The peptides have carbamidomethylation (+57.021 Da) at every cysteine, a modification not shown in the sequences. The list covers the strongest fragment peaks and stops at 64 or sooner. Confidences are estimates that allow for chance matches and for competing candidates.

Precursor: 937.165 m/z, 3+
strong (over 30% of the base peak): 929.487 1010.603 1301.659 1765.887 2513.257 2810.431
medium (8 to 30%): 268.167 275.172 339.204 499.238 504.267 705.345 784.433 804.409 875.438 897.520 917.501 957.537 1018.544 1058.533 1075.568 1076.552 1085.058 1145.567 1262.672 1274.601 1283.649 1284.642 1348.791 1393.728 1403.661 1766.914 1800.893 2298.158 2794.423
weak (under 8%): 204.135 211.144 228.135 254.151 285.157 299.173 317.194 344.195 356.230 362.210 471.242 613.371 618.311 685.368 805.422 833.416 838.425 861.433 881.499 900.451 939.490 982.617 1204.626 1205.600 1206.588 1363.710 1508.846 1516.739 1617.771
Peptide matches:
- KASLNVGNILPLGACPEGTIVSNVEEK 99%
Modifications: only the fixed ones
From protein: Large ribosomal subunit protein uL2 (RPL2, A0A1D8PF08)
Protein's organism: Candida albicans
Order taken from the database: K1-V6, G7-N8, P11-A14, V24-K27
Ions assigned:
y12 1301.66
b10 1010.60
b9 897.52
y6 705.35
y7 804.41
b8 784.43
y8 917.50
y10 1075.57
y9 1018.54
b14 1348.79
int PLG 268.17
int PLGA 339.20
y12-NH3 1284.64
y10-NH3 1058.53
int PLGAC 499.24
y4 504.27
y12-H2O 1283.65
b15 1508.85
y17^2 900.45
y11 1204.63
int LP 211.14
int LN 228.14
y5 618.31
b6 613.37
int GNI 285.16

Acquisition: Taxon: Candida albicans. Sample conditions: strain: T0; genotype: wild type; material: cells; medium: YPD; time: exponential phase (OD 1.0-1.5). Proteolytic enzyme: trypsin. MS/MS acquired on Q Exactive.